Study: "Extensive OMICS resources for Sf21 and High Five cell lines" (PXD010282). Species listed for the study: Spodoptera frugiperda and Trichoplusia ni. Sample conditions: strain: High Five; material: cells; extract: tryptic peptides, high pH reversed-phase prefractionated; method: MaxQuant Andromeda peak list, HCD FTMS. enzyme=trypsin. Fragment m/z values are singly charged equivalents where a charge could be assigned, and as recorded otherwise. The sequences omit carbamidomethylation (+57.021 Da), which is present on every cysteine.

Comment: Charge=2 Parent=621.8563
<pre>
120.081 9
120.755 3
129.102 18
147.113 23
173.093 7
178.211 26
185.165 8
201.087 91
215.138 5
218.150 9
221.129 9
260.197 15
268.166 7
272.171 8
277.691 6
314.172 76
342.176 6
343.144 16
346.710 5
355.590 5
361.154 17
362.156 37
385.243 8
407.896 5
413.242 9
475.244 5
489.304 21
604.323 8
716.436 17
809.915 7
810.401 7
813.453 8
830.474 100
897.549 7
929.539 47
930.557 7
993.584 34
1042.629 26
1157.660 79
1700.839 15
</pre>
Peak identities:
m/z 147.113: y(1)
m/z 830.474: y(8)
m/z 929.539: y(9)
m/z 1042.629: y(10)
m/z 201.087: b(2)
m/z 314.172: b(3)
m/z 413.242: b(4)
m/z 129.102: y(1)-18
m/z 813.453: y(8)-17
m/z 173.093: a(2)
m/z 385.243: a(4)
Rank 1: EALVGQNLAVTK, probability 90%
Modifications: none | Chemical formula: C54H95N15O18 | Calculated monoisotopic mass: 1241.6980 Da | Error: +0.1 ppm | Explained intensity: 51% | Backbone bonds with an ion: 4 of 11 | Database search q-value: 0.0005 | Species: Trichoplusia ni | Measured neutral mass: 1241.698 Da | Order not shown by the fragments: E1-A2, G5-T11